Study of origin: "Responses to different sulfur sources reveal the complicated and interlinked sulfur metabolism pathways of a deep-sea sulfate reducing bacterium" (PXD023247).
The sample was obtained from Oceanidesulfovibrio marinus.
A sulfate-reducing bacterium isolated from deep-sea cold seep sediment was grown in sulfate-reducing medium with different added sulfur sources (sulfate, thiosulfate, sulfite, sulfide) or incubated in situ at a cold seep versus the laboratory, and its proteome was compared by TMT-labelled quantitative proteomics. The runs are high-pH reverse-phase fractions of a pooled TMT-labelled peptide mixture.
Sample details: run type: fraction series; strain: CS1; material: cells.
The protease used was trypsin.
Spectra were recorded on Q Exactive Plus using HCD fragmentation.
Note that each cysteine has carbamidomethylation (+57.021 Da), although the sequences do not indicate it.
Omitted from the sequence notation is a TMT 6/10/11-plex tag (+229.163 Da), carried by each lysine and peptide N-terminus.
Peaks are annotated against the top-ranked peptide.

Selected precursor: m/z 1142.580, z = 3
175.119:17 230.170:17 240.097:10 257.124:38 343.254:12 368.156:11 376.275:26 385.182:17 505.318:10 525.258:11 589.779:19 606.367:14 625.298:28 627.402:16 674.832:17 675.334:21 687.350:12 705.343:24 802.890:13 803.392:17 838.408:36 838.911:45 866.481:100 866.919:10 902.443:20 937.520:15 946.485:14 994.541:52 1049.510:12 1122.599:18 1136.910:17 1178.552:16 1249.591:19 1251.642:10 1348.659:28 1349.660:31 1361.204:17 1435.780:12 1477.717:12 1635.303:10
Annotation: 175.12 y1; 1361.20 y25++; 343.25 b1; 705.34 b4; 946.49 b6; 1136.91 precursor-NH3+++; 230.17 intact tag
Ranking:
  LCSDLQPGQRPSLTGCSPVEEVAQVLAER (about even)